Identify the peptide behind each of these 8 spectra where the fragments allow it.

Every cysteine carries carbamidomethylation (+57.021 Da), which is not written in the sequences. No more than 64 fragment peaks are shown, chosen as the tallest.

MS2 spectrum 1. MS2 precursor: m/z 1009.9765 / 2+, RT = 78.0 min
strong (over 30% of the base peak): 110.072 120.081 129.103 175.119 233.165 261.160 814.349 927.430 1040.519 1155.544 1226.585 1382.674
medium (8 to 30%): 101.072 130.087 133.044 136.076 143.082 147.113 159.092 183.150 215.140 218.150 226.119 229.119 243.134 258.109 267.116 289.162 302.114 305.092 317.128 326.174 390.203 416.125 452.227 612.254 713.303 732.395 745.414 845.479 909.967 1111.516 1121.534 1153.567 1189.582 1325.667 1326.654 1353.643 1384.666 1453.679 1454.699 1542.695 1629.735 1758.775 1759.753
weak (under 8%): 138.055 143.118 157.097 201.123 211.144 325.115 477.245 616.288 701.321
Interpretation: FLESCGVADLITTCYGGR (confidence 90%)
Peak labels:
120.081	imm(F)
129.103	internal GV-CO
133.044	imm(C(cam))
136.076	imm(Y)
157.097	internal GV
175.119	y1+
201.123	internal DL-CO
215.140	internal IT
229.119	internal DL
233.165	a2+
243.134	internal LE
261.160	b2+
289.162	y3+
305.092	internal SCG
317.128	internal CGV
390.203	b3+
452.227	y4+
612.254	y5+
713.303	y6+
814.349	y7+
927.430	y8+
1040.519	y9+
1155.544	y10+
1226.585	y11+
1325.667	y12+
1382.674	y13+
1542.695	y14+
1629.735	y15+
1758.775	y16+

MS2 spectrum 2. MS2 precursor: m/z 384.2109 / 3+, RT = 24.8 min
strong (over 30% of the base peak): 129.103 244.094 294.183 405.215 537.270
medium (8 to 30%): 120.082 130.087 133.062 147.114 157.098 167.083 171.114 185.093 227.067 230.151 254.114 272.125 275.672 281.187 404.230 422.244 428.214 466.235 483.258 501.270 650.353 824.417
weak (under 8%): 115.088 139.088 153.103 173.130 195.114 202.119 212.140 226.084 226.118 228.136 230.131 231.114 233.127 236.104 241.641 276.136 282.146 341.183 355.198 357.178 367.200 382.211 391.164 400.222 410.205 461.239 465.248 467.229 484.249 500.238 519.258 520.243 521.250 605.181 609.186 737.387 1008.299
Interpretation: TKPSSLDQFK (confidence 99%)
Peak labels:
120.082	imm(F)
129.103	y1-H2O+
130.087	y1-NH3+
147.114	y1+
157.098	internal PS-CO
167.083	internal PS-H2O
185.093	internal PS
212.140	b2-H2O+
230.151	b2+
244.094	internal DQ
254.114	internal PSS-H2O
272.125	internal PSS
276.136	internal QF
294.183	y2+
357.178	internal LDQ
391.164	internal DQF
400.222	internal KPSS
404.230	y3-H2O+
405.215	y3-NH3+
422.244	y3+
461.239	y8++
483.258	b5-H2O+
500.238	internal PSSLD
501.270	b5+
519.258	y4-H2O+
520.243	y4-NH3+
537.270	y4+
650.353	y5+
737.387	y6+
824.417	y7+

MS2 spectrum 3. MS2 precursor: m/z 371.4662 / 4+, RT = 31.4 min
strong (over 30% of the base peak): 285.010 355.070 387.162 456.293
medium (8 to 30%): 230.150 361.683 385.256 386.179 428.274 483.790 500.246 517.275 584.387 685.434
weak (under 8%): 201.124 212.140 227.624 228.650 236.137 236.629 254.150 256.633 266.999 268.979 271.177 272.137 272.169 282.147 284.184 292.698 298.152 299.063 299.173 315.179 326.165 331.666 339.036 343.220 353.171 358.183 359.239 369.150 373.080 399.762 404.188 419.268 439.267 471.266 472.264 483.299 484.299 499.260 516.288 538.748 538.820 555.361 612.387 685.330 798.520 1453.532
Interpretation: RDN[Deamidated]IQGITKPAIR (confidence 90%) or RDNIQ[Deamidated]GITKPAIR (confidence 10%)
Peak labels for the first candidate:
212.140	internal TK-H2O
228.650	y4++
230.150	internal TK
271.177	y2-NH3+
272.137	b2+
284.184	y5-NH3++
292.698	y5++
299.173	internal IQG
343.220	y6++
359.239	y3+
369.150	b3-H2O+
387.162	b3+
399.762	y7++
419.268	y8-H2O++
428.274	y8++
439.267	y4-NH3+
456.293	y4+
483.299	y9-H2O++
483.790	y9-NH3++
500.246	b4+
584.387	y5+
685.330	b6+
685.434	y6+
798.520	y7+

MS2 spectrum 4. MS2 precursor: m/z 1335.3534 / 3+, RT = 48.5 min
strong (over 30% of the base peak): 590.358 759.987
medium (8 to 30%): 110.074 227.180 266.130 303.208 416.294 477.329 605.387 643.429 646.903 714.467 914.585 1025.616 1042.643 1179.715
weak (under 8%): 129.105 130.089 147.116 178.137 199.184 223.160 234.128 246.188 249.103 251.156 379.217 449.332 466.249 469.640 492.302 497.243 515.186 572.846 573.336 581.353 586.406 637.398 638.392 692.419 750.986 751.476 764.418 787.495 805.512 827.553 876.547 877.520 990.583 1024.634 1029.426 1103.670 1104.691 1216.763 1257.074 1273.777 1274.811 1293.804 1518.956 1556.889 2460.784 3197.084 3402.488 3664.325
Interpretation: AVECLNYQHYKGSDFDCELRLLIHQSLAGGIIGVK (confidence 60%)
Peak labels:
110.074	imm(H)
129.105	y1-H2O+
130.089	y1-NH3+
147.116	y1+
246.188	y2+
303.208	y3+
379.217	internal IHQ
416.294	y4+
466.249	internal IHQS
477.329	internal LLIH
492.302	internal LIHQ
581.353	y12-H2O++
586.406	y6+
590.358	y12++
638.392	y13-NH3++
643.429	y7+
646.903	y13++
714.467	y8+
750.986	y15-H2O++
751.476	y15-NH3++
759.987	y15++
827.553	y9+
914.585	y10+
1024.634	y11-H2O+
1025.616	y11-NH3+
1042.643	y11+
1179.715	y12+
1518.956	y15+

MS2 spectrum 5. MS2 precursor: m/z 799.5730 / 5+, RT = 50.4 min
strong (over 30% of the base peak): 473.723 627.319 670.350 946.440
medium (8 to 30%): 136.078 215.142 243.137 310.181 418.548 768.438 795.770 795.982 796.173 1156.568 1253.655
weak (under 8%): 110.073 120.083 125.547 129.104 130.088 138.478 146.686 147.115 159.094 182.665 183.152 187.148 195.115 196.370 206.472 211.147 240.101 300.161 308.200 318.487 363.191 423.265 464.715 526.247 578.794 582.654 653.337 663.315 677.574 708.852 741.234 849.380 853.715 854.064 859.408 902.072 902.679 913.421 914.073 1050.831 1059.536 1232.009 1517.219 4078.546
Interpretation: SPFYGDKM[Oxidation]NLFSLCQKIEQCDYPPLPGEHYSEK (confidence 90%)
Peak labels:
110.073	imm(H)
120.083	imm(F)
129.104	y1-H2O+
130.088	y1-NH3+
136.078	imm(Y)
147.115	y1+
183.152	internal PL-CO
195.115	internal PP
211.147	internal PL
215.142	internal IE-CO
243.137	internal IE
308.200	internal PPL
363.191	y3+
418.548	y11+++
464.715	y8-H2O++
473.723	y8++
526.247	y4+
578.794	y10++
627.319	y11++
663.315	y5+
708.852	y12++
795.982	prec-H2O^5
796.173	prec-NH3^5
849.380	y7+
946.440	y8+
1059.536	y9+
1156.568	y10+

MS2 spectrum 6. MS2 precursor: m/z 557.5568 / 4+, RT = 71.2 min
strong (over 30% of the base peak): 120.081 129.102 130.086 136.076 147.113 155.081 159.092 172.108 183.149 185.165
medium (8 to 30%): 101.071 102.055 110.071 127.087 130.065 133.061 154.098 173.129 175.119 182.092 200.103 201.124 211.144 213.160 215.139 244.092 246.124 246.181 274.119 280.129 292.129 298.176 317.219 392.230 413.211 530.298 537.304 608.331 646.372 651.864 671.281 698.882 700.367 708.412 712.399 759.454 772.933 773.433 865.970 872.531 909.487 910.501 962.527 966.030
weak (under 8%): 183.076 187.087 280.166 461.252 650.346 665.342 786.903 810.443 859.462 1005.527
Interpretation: QAPLSWELVRPHIYGYAVK (confidence 99%)
Peak labels:
101.071	a1+
102.055	imm(E)
110.071	imm(H)
129.102	y1-H2O+
130.086	y1-NH3+
136.076	imm(Y)
147.113	y1+
159.092	imm(W)
172.108	a2+
173.129	internal LS-CO
182.092	b2-H2O+
183.076	b2-NH3+
183.149	internal PL-CO
185.165	internal LV-CO
200.103	b2+
201.124	internal LS
211.144	internal PL
213.160	internal LV
246.124	internal SW-CO
246.181	y2+
274.119	internal SW
280.129	b3-NH3+
280.166	internal PLS-H2O
292.129	internal GYA
298.176	internal PLS
317.219	y3+
392.230	b4-H2O+
537.304	y5+
651.864	y11++
665.342	b6-H2O+
698.882	b12-H2O++
700.367	y6+
708.412	y12++
772.933	y13++
773.433	y13++ 13C
865.970	y14++
909.487	y15++
966.030	y16++

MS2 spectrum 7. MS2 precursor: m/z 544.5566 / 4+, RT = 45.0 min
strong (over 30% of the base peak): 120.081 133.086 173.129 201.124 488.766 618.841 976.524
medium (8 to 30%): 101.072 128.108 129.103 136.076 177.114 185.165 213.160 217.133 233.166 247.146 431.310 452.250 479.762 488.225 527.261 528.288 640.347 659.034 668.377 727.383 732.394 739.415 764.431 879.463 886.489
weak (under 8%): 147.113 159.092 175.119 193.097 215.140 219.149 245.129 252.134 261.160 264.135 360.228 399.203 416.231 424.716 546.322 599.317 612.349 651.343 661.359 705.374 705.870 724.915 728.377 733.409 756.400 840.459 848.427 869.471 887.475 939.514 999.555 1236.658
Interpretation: VTPPGFQLVFLPFADDKRK (confidence 99%)
Peak labels:
101.072	imm(Q)
120.081	imm(F)
129.103	y1-H2O+
147.113	y1+
173.129	a2+
185.165	internal LV-CO
201.124	b2+
213.160	internal LV
217.133	internal PF-CO
219.149	internal VF-CO
233.166	internal FL-CO
245.129	internal PF
247.146	internal VF
252.134	internal PPG
261.160	internal FL
360.228	internal LVF
399.203	internal PPGF
431.310	y3+
452.250	b5+
479.762	y8-H2O++
488.766	y8++
527.261	internal PPGFQ
599.317	b6+
618.841	y10++
640.347	internal PPGFQL
659.034	y17+++
661.359	y5+
668.377	y11++
724.915	y12++
727.383	b7+
732.394	y6+
840.459	b8+
879.463	y7+
939.514	b9+
976.524	y8+
1236.658	y10+

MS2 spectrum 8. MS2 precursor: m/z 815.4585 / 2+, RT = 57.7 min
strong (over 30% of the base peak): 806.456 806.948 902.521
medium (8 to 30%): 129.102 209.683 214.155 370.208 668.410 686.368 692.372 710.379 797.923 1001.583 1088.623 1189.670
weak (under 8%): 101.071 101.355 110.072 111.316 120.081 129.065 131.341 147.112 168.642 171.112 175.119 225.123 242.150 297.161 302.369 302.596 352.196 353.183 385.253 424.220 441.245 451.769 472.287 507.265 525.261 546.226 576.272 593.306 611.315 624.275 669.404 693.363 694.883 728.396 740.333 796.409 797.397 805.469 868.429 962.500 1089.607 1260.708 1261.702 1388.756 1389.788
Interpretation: QLQATSVPHPVSRPL (confidence 99%)
Peak labels:
101.071	a1+
110.072	imm(H)
214.155	a2+
225.123	b2-NH3+
242.150	b2+
352.196	b3-H2O+
353.183	b3-NH3+
370.208	b3+
385.253	y3+
424.220	b4-NH3+
441.245	b4+
451.769	y8++
472.287	y4+
525.261	b5-NH3+
611.315	b6-H2O+
668.410	y6+
686.368	y13-NH3++
692.372	b13-H2O++
694.883	y13++
710.379	b7-H2O+
728.396	b7+
805.469	y7+
806.456	prec-H2O++
806.948	prec-NH3++
902.521	y8+
962.500	b9+
1001.583	y9+
1088.623	y10+
1189.670	y11+
1260.708	y12+
1261.702	y12+ 13C
1388.756	y13+

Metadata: Sample origin: Homo sapiens. MS/MS fragmentation: HCD.